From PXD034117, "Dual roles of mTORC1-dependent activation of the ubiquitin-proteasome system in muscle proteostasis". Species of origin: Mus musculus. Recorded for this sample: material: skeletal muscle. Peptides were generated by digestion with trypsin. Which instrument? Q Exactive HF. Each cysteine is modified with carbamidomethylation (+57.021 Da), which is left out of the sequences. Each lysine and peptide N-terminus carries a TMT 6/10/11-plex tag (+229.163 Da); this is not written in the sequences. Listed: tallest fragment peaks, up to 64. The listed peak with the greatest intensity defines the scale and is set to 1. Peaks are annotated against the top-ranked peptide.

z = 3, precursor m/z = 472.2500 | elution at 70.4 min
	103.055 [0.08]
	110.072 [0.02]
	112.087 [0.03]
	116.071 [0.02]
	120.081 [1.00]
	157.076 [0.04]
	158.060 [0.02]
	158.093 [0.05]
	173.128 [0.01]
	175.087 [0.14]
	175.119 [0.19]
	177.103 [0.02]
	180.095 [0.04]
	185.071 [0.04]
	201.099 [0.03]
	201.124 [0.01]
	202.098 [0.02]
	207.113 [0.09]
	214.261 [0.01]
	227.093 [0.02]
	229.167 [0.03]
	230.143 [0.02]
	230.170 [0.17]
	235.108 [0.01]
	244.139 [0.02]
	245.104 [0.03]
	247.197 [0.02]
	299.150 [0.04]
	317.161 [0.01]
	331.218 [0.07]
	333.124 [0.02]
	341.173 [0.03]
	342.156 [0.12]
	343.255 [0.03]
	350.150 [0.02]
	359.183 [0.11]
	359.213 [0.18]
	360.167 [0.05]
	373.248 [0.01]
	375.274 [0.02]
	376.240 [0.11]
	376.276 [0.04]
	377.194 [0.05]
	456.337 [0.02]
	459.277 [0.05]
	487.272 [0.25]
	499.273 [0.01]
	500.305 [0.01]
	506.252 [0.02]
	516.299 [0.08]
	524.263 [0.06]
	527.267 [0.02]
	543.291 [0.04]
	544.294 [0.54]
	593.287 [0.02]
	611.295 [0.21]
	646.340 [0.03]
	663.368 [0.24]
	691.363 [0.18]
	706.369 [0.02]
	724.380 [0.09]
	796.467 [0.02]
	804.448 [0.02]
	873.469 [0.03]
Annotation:
112.087	imm(R-NH3)
120.081	imm(F)
158.093	y(1)-NH3+
173.128	int. LS-CO
175.119	y(1)+
201.124	int. LS
230.170	tag ion
331.218	a(1)+
350.150	int. YW
359.213	b(1)+
459.277	a(2)+
487.272	b(2)+
506.252	y(3)-H2O+
516.299	a(3)+
524.263	y(3)+
527.267	b(3)-NH3+
544.294	b(3)+
593.287	y(4)-H2O+
611.295	y(4)+
663.368	a(4)+
691.363	b(4)+
706.369	y(5)-H2O+
724.380	y(5)+
804.448	b(5)+
873.469	b(6)-H2O+
ID: EQGFLSYWR
Estimated confidence: 99%
Next best: none
Modifications: only the fixed ones
Calculated mass: 1413.7244 Da
Error: +2.7 ppm
Share of listed intensity explained: 71%
Source protein: ADP/ATP translocase 4 (Slc25a31, Q3V132)
Location: 77-85
Protein's organism: Mus musculus
Residues the ladder does not order: Y7-W8